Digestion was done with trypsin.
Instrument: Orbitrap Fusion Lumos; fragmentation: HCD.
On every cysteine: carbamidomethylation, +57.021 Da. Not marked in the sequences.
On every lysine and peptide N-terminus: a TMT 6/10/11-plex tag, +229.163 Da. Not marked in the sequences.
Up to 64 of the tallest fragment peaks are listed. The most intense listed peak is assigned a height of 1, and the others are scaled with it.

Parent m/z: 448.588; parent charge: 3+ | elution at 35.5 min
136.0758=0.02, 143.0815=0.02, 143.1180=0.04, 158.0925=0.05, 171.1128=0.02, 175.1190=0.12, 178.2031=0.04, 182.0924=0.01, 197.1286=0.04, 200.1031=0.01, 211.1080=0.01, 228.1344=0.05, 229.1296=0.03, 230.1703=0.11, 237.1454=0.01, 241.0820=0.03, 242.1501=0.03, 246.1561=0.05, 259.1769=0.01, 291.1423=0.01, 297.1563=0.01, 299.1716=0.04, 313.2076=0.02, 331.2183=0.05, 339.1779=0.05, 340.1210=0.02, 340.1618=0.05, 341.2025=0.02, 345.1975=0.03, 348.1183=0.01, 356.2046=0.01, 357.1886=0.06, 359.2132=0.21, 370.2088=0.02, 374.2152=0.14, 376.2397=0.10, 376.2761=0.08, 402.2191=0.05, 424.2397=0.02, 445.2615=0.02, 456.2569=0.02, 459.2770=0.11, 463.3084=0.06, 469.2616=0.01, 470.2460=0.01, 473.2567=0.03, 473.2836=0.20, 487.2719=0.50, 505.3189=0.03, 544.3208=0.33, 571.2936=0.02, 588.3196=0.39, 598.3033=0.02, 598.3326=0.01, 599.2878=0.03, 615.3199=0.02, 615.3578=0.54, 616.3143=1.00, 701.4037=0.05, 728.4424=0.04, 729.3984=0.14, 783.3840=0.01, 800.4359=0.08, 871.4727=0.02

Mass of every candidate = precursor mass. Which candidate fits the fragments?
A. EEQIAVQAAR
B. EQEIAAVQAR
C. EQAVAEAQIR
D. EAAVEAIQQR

Option B. b and y ions with a match: 9 for A, 14 for B, 3 for C and 6 for D.

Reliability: 99%
Ions assigned:
m/z 175.12: y1
m/z 246.16: y2
m/z 374.22: y3
m/z 473.28: y4
m/z 237.15: y4++
m/z 544.32: y5
m/z 615.36: y6
m/z 728.44: y7
m/z 359.21: b1
m/z 487.27: b2
m/z 616.31: b3
m/z 729.40: b4
m/z 800.44: b5
m/z 871.47: b6
m/z 158.09: y1-NH3
m/z 229.13: y2-NH3
m/z 356.20: y3-H2O
m/z 357.19: y3-NH3
m/z 456.26: y4-NH3
m/z 598.33: y6-NH3
m/z 469.26: b2-H2O
m/z 470.25: b2-NH3
m/z 598.30: b3-H2O
m/z 599.29: b3-NH3
m/z 331.22: a1
m/z 459.28: a2
m/z 588.32: a3
m/z 701.40: a4
m/z 143.08: AA internal
m/z 143.12: AV-CO internal
m/z 171.11: AV internal
m/z 200.10: QA internal
m/z 228.13: VQ internal
m/z 242.15: AAV internal
m/z 299.17: AVQ internal
m/z 370.21: AAVQ internal
m/z 230.17: whole tag